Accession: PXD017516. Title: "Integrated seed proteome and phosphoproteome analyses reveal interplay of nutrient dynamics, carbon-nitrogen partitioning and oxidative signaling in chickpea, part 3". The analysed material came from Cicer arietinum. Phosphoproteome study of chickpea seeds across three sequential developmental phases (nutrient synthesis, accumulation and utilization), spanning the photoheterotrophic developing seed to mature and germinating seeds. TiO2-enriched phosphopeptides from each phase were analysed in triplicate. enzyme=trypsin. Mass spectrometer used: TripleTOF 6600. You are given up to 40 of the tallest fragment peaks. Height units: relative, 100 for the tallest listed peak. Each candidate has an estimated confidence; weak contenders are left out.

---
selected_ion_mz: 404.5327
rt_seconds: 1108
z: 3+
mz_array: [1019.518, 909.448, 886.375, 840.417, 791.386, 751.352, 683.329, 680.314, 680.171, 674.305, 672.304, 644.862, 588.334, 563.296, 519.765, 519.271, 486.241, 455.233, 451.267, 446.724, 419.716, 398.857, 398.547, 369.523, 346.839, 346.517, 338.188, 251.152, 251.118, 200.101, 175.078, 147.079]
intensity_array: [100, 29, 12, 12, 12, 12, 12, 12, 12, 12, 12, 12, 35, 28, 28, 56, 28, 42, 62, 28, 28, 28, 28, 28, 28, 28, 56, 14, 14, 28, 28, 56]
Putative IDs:
#1 SSQASYHLYR (99%)
PTMs: none
Precursor mass error: +2.6 ppm
Share of listed intensity explained: 58%
Precursor neutral mass: 1210.576 Da
Order not shown by the fragments: S5-Y6, Y9-R10
Fragment ions:
a2	147.079
int HL	251.152
y2	338.188
p-NH3^3	398.857
y6^2	419.716
y7-NH3^2	446.724
y3	451.267
y7^2	455.233
y8^2	519.271
y4	588.334
y7	909.448
y8-H2O	1019.518